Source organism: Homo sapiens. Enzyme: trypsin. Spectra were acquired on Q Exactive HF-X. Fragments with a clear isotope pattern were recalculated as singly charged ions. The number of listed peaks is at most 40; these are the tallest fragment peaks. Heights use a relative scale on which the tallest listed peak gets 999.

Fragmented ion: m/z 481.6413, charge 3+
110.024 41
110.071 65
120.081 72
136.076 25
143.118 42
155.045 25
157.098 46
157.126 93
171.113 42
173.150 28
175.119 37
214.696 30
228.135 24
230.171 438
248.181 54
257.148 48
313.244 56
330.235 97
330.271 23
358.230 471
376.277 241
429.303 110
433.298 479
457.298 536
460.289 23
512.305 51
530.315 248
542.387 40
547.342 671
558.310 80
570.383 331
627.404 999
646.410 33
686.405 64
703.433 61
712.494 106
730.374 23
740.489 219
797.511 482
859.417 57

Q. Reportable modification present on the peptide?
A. Yes, the peptide bears a TMT 6/10/11-plex tag on the N-terminus and a TMT 6/10/11-plex tag on K10.

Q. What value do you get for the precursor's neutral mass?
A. Neutral mass: 1441.902 Da; formula: (m/z − 1.00728) × 3.

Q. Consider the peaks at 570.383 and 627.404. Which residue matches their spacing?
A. The observed gap, 57.021, agrees with the residue mass of glycine (G), 57.021.

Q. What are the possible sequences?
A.
1. [TMT6plex]-QVLGLGVNGK[TMT6plex]	0.99

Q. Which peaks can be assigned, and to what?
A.
143.118	internal LG-28
157.098	internal GV
171.113	internal LG
228.135	internal GLG
230.171	tag ion
330.235	a1
358.230	b1
376.277	y1
429.303	a2
433.298	y2
457.298	b2
530.315	y3-17
542.387	a3
547.342	y3
570.383	b3
627.404	b4
646.410	y4
686.405	y5-17
703.433	y5
712.494	a5
740.489	b5
797.511	b6

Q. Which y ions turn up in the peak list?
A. y1, y2, y3, y4 and y5.

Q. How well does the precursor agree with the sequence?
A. The calculated value is m/z 481.6414, and the resulting error is -0.1 ppm.